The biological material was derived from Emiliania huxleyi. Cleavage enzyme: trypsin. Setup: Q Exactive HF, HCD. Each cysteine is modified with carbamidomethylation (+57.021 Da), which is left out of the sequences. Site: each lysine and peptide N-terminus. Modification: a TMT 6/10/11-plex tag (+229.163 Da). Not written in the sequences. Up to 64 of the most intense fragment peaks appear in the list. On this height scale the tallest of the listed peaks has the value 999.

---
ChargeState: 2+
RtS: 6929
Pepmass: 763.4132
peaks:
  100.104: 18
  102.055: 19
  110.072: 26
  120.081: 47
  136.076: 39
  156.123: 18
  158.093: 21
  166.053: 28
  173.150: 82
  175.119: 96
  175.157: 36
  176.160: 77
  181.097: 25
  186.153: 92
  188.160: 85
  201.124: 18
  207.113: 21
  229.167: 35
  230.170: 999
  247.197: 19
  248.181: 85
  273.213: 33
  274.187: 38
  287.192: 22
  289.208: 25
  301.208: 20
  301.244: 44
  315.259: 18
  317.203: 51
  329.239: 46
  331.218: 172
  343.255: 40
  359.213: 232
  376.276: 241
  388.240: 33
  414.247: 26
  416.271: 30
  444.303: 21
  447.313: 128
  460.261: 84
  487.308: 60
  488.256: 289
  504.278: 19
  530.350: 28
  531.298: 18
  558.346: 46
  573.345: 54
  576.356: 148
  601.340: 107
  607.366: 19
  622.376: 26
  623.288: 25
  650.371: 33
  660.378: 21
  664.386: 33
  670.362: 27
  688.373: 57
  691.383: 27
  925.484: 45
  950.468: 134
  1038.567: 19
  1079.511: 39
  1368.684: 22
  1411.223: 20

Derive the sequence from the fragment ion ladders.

Precursor: m/z 763.4132; charge: 2+; neutral mass: 1524.812 Da.

The y series is read from the C-terminus and starts from water plus a proton (19.018):
y1 376.276: +357.258 = K(+229.16)
y2 447.313: +71.037 = A
y3 576.356: +129.043 = E
y4 691.383: +115.027 = D
y6 925.484: +234.101 = a gap (could be A + Y, or F + S, or H + P, in either order)
y7 1038.567: +113.083 = L/I
Mass difference, last y ion to MH+: 487.25 = perhaps E + E, after taking off the terminal +229.16

Take a proton (1.007) as the start and read the b series from the N-terminus:
b1 359.213: +358.206 = E with the terminal +229.16
b2 488.256: +129.043 = E
b3 601.340: +113.084 = L/I
b4 688.373: +87.033 = S
b6 950.468: +262.095 = a gap (could be D + F, or M + M, in either order)
b7 1079.511: +129.043 = E
Beyond the last b ion, up to the whole peptide (MH+, less water): 428.30 = a gap (could be A + K(+229.16), in either order)

From b 688.373, y 691.383 and the neutral mass: 147.07 = F

Matched peptide: EELSFDEAK. Calculated mass: 1524.808 Da. The mass differences alone cannot distinguish L from I.

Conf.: 0.99
Marked peaks: 102.06 [Imm-E]; 120.08 [Imm-F]; 201.12 [int LS]; 230.17 [intact tag]; 331.22 [a1]; 359.21 [b1]; 376.28 [y1]; 447.31 [y2]; 460.26 [a2]; 488.26 [b2]; 558.35 [y3-H2O]; 573.35 [a3]; 576.36 [y3]; 601.34 [b3]; 660.38 [a4]; 670.36 [b4-H2O]; 688.37 [b4]; 691.38 [y4]; 925.48 [y6]; 950.47 [b6]; 1038.57 [y7]; 1079.51 [b7]